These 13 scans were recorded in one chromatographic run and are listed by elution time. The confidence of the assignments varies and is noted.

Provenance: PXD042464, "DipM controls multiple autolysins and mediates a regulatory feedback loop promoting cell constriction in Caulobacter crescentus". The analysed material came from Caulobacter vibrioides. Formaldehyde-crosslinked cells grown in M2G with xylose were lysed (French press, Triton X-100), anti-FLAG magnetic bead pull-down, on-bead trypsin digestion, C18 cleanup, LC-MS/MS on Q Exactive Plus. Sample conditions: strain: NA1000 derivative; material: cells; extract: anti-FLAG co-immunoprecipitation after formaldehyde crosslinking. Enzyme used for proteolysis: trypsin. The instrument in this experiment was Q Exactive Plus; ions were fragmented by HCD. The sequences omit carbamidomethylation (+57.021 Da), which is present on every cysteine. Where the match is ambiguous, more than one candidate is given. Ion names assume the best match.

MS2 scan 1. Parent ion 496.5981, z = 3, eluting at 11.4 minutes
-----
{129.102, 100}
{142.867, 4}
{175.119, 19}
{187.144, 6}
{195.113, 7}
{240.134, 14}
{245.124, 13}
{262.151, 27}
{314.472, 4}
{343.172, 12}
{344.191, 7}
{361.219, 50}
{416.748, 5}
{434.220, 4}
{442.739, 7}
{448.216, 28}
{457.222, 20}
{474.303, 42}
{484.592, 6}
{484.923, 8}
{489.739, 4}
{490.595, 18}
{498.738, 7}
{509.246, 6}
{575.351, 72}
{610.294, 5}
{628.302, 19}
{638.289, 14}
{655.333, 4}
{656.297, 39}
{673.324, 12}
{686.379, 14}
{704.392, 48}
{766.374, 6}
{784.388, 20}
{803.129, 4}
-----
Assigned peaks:
m/z 175.12: y1+ +R
m/z 262.15: y2+ +S
m/z 361.22: y3+ +V
m/z 474.30: y4+ +L
m/z 575.35: y5+ +T
m/z 704.39: y6+ +E
m/z 416.75: y7++ +K
m/z 343.17: b3+ +EGR
m/z 656.30: b6+ +PSE
m/z 784.39: b7+ +K
m/z 457.22: b8++ +E
m/z 245.12: y2-NH3+
m/z 344.19: y3-NH3+
m/z 686.38: y6-H2O+
m/z 509.25: b5-H2O+
m/z 638.29: b6-H2O+
m/z 448.22: b8-H2O++
m/z 498.74: b9-H2O++
m/z 628.30: a6+
m/z 490.60: parent-H2O+++
Ranked matches:
#1 EGRPSEKETLVSR (prob. 99%)
Order not shown by the fragments: E1-R3, P4-E6

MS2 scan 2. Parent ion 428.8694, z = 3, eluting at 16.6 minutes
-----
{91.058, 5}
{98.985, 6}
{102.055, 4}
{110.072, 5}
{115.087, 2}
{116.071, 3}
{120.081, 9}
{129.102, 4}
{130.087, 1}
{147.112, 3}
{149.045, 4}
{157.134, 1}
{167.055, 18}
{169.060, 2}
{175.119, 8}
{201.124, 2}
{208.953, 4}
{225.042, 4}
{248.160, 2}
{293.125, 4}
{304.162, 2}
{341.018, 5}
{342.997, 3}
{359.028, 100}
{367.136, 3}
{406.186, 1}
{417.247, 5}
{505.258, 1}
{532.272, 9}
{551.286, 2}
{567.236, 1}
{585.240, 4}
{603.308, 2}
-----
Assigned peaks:
m/z 175.12: y1+ +R
m/z 304.16: y2+ +E
m/z 417.25: y3+ +L
m/z 532.27: y4+ +D
m/z 603.31: y5+ +A
m/z 585.24: b5+
m/z 293.13: b5++
m/z 567.24: b5-H2O+
m/z 367.14: int. HND
m/z 102.06: immonium E
m/z 110.07: immonium H
m/z 120.08: immonium F
Ranked matches:
#1 FAHNDPADLER (prob. 99%)
Order not shown by the fragments: F1-D5

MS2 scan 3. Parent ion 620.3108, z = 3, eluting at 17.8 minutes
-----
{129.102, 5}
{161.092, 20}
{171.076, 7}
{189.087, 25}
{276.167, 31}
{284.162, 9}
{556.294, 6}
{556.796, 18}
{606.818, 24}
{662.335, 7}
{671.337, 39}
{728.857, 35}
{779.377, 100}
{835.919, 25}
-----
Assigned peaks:
m/z 276.17: y2+ +TR
m/z 556.29: y10++
m/z 606.82: y11++ +T
m/z 671.34: y12++ +E
m/z 728.86: y13++ +D
m/z 779.38: y14++ +T
m/z 835.92: y15++ +I
m/z 189.09: b2+ +TS
m/z 662.34: y12-H2O++
m/z 171.08: b2-H2O+
m/z 284.16: b3-H2O+
m/z 161.09: a2+
Ranked matches:
#1 TSITDETPTARPSPETR (prob. 90%)
Order not shown by the fragments: T1-S2, P8-E15, T16-R17

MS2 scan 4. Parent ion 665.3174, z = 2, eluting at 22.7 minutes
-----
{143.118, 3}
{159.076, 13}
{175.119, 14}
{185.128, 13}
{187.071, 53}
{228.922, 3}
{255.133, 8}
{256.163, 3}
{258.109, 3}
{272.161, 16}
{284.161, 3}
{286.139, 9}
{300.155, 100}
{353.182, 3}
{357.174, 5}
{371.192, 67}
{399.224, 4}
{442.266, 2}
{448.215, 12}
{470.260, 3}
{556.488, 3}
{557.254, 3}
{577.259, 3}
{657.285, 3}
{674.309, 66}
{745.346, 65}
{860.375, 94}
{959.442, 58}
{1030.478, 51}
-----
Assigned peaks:
m/z 175.12: y1+ +R
m/z 448.22: y4+ +GSE
m/z 577.26: y5+ +E
m/z 674.31: y6+ +P
m/z 745.35: y7+ +A
m/z 860.38: y8+ +D
m/z 959.44: y9+ +V
m/z 1030.48: y10+ +A
m/z 187.07: b2+ +DA
m/z 300.16: b3+ +L
m/z 371.19: b4+ +A
m/z 470.26: b5+ +V
m/z 657.29: y6-NH3+
m/z 353.18: b4-H2O+
m/z 159.08: a2+
m/z 272.16: a3+
m/z 442.27: a5+
m/z 185.13: int. AL
m/z 256.16: int. ALA
m/z 286.14: int. AVD
m/z 357.17: int. AVDA
m/z 399.22: int. LAVD
Ranked matches:
#1 DALAVDAPEGSER (prob. 99%)
Order not shown by the fragments: D1-A2, G10-E12

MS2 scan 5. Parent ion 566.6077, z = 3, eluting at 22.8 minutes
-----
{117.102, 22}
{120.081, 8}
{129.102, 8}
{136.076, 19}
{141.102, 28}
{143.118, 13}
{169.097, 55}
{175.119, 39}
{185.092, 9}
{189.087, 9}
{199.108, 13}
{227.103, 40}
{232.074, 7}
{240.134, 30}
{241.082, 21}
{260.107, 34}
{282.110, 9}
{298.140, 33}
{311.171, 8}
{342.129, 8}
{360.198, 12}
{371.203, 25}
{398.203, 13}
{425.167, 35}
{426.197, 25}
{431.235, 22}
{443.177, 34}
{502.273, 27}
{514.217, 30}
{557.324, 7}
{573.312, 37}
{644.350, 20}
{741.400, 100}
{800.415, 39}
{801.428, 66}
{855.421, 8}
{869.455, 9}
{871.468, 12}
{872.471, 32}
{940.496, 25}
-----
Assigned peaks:
m/z 175.12: y1+ +R
m/z 360.20: y4+ +GGA
m/z 431.24: y5+ +A
m/z 502.27: y6+ +A
m/z 573.31: y7+ +A
m/z 644.35: y8+ +A
m/z 741.40: y9+ +P
m/z 371.20: y9++
m/z 869.46: y11+ +GA
m/z 940.50: y12+ +A
m/z 241.08: b2-H2O+
m/z 342.13: b3-H2O+
m/z 443.18: b4-H2O+
m/z 514.22: b5-H2O+
m/z 141.10: int. AP-CO
m/z 169.10: int. AP
m/z 199.11: int. PE-CO
m/z 227.10: int. PE
m/z 240.13: int. APA
m/z 298.14: int. APE
m/z 311.17: int. APAA
m/z 426.20: int. PEAGA
Ranked matches:
#1 [Acetyl]-TDTTAPEAGAPAAAAGGAR (prob. 99%)
Order not shown by the fragments: T1-E7, G9-A10, G16-A18

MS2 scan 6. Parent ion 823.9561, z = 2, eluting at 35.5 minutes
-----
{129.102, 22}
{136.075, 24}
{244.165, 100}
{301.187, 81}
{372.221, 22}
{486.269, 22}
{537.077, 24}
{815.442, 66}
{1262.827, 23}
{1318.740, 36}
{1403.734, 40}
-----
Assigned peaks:
m/z 244.17: y2+ +PK
m/z 301.19: y3+ +G
m/z 372.22: y4+ +A
m/z 486.27: y5+ +N
m/z 1403.73: b14+
m/z 129.10: y1-H2O+
m/z 815.44: parent-NH3++
m/z 136.08: immonium Y
Ranked matches:
#1 RPIFYTGGGVINAGPK (prob. 90%)
Order not shown by the fragments: R1-I11, P15-K16

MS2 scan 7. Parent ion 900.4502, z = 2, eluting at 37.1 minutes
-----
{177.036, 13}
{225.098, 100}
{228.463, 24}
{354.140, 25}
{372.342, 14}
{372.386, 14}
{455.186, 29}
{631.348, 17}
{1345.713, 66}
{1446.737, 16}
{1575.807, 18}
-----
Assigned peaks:
m/z 631.35: y6+
m/z 1345.71: y12+
m/z 1446.74: y13+ +T
m/z 1575.81: y14+ +E
m/z 225.10: b2+ +SH
m/z 354.14: b3+ +E
m/z 455.19: b4+ +T
Ranked matches:
#1 SHETPFLLEDGQTVAR (prob. 90%)
Order not shown by the fragments: S1-H2, P5-D10, G11-R16

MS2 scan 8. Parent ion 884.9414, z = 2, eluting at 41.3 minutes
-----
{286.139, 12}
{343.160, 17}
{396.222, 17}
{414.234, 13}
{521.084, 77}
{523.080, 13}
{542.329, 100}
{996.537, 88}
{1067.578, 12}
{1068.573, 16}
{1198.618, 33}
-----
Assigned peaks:
m/z 542.33: y5+
m/z 996.54: y9+
m/z 1067.58: y10+ +A
m/z 1198.62: y11+ +M
m/z 286.14: b3+ +GDL
m/z 343.16: b4+ +G
m/z 396.22: int. PVAQ
Ranked matches:
#1 GDLGVEMAPEEVPVAQK (prob. 90%)
Order not shown by the fragments: G1-L3, V5-E6, P9-V12, P13-K17

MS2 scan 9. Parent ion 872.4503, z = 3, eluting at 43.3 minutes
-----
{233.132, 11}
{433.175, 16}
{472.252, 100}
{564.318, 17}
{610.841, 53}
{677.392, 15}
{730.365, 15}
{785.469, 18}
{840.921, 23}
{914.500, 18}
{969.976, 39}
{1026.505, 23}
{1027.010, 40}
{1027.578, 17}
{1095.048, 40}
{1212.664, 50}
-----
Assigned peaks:
m/z 472.25: y4+
m/z 610.84: y11++
m/z 840.92: y15++
m/z 969.98: y17++ +EE
m/z 1026.51: y18++ +I
m/z 1095.05: y19++ +H
m/z 564.32: b5+
m/z 677.39: b6+ +I
m/z 1027.01: y18++ isotope
Ranked matches:
#1 AILEHIEETETEPPLLGRDPAER (prob. 90%)
Order not shown by the fragments: A1-E4, T9-E12, P13-D19, P20-R23

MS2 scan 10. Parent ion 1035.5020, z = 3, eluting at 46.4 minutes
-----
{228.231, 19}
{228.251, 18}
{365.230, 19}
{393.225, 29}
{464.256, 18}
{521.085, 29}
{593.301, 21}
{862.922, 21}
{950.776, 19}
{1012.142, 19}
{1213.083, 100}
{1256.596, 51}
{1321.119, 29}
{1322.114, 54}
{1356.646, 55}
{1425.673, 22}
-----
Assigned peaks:
m/z 1213.08: y22++
m/z 1256.60: y23++ +S
m/z 1321.12: y24++ +E
m/z 1356.65: y25++ +A
m/z 393.23: b4+
m/z 464.26: b5+ +A
m/z 593.30: b6+ +E
m/z 365.23: a4+
Ranked matches:
#1 AALHAESPVAGVYDTAEDRDSAYEILQGR (prob. 60%)

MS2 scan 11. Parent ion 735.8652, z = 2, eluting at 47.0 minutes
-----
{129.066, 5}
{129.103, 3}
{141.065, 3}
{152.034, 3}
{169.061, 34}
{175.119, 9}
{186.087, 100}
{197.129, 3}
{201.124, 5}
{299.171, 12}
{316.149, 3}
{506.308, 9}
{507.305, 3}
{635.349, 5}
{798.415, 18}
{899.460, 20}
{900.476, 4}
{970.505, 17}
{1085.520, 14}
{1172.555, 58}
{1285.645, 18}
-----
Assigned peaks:
m/z 175.12: y1+ +R
m/z 506.31: y4+ +AFL
m/z 635.35: y5+ +E
m/z 798.42: y6+ +Y
m/z 899.46: y7+ +T
m/z 970.51: y8+ +A
m/z 1085.52: y9+ +D
m/z 1172.56: y10+ +S
m/z 1285.65: y11+ +I
m/z 186.09: b2+ +GQ
m/z 299.17: b3+ +I
m/z 169.06: b2-NH3+
m/z 201.12: int. IS
m/z 316.15: int. ISD
Ranked matches:
#1 GQISDATYEAFLR (prob. 99%)
Order not shown by the fragments: G1-Q2, A10-L12

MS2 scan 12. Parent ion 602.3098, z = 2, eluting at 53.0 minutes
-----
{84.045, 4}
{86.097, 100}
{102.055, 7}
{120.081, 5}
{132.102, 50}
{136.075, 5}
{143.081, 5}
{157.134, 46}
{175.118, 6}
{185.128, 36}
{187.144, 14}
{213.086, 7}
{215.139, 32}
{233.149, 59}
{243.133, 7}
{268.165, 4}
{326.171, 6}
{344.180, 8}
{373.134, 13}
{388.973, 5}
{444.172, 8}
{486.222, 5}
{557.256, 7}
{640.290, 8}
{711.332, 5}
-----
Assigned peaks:
m/z 132.10: y1+ +L
m/z 233.15: y2+ +T
m/z 185.13: b2+ +AL
m/z 486.22: b5+ +DDA
m/z 557.26: b6+ +A
m/z 215.14: y2-H2O+
m/z 344.18: y3-H2O+
m/z 711.33: b8-H2O+
m/z 157.13: a2+
m/z 143.08: int. AA
m/z 243.13: int. IE
m/z 373.13: int. DDAA
m/z 84.05: immonium E-H2O
m/z 86.10: immonium L/I
m/z 102.06: immonium E
Ranked matches:
#1 ALDDAAATIETL (prob. 90%)
Order not shown by the fragments: A1-L2, D3-A5, A7-E10

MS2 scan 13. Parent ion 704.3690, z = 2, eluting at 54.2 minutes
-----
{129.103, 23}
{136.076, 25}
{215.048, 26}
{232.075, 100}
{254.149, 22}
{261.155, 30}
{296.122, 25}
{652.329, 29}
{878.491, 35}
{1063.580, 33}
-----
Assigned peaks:
m/z 261.16: y2+ +NK
m/z 652.33: y5+ +DLY
m/z 878.49: y7+ +LI
m/z 1063.58: y9+ +GQ
m/z 232.08: b2+ +AC
m/z 129.10: y1-H2O+
m/z 136.08: immonium Y
Ranked matches:
#1 ACLGQLIDLYNK (prob. 90%)
Order not shown by the fragments: A1-C2, G4-Q5, D8-Y10, N11-K12